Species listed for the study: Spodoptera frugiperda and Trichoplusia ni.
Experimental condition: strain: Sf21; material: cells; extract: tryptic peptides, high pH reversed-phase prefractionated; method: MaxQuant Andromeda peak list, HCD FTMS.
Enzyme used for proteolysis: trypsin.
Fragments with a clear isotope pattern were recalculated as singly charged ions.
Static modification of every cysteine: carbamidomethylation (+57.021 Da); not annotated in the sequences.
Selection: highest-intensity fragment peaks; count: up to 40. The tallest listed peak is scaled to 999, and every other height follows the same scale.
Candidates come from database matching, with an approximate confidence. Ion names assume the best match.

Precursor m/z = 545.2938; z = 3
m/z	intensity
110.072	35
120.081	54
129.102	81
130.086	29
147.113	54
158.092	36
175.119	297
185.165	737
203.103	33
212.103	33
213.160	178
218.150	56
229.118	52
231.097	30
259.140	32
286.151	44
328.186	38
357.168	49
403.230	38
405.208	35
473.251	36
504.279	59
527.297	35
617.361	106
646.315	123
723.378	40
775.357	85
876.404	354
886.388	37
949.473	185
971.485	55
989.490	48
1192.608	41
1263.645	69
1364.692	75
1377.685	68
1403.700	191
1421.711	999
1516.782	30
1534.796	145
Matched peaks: 175.12 y1 | 723.38 y6 | 949.47 y8 | 1192.61 y10 | 1263.65 y11 | 1364.69 y12 | 1421.71 y13 | 1534.80 y14 | 213.16 b2 | 158.09 y1-NH3 | 259.14 y2-NH3 | 1403.70 y13-H2O | 1516.78 y14-H2O | 185.17 a2 | 203.10 internal-ET-CO | 231.10 internal-ET | 120.08 immonium F
First choice: VIGTASRPETQAFTR, 99%
Formula: C70H116N22O23 | Intensity explained: 67%